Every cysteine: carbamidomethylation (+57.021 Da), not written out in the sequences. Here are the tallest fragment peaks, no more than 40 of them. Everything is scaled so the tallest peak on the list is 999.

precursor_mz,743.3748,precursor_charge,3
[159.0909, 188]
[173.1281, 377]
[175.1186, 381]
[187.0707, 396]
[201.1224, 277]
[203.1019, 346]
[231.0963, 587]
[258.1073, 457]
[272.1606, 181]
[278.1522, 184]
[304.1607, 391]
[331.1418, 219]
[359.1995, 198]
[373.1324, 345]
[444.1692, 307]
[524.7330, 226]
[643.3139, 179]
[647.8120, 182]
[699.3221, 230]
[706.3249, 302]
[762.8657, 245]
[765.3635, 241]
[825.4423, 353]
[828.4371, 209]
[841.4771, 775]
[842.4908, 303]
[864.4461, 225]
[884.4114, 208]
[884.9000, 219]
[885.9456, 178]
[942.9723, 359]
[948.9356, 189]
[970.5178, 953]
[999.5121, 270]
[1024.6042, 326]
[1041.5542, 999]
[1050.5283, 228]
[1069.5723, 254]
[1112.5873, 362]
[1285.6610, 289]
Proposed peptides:
1. TEINDSALDSIHQNTITSIR (confidence 0.90)
Molecular formula: C92H154N28O36
Precursor mass error: -2.5 ppm
Intensity explained: 20%
Backbone bonds with an ion: 6 of 19
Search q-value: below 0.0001
Protein: Actin-related protein 2/3 complex subunit (100118079, A0A7M7M205)
Location: 315-334
Protein's organism: Nasonia vitripennis
Precursor neutral mass: 2227.103 Da
Identified fragments:
- y1, 175.12
- y9, 1069.57
- y15²⁺, 828.44
- y16²⁺, 885.95
- y17²⁺, 942.97
- y18²⁺, 999.51
- b2, 231.10
- a2, 203.10
Looks chimeric with: ADADAAEVPLIDER, charge 2, m/z 742.87; its peaks: b2 187.07, b3 258.11, y2 304.16, b4 373.13, b5 444.17, y7 841.48, y8 970.52, y9 1041.55, y10 1112.59

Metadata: The sample derives from Nasonia vitripennis. Digestion enzyme: trypsin. The data come from Q Exactive HF.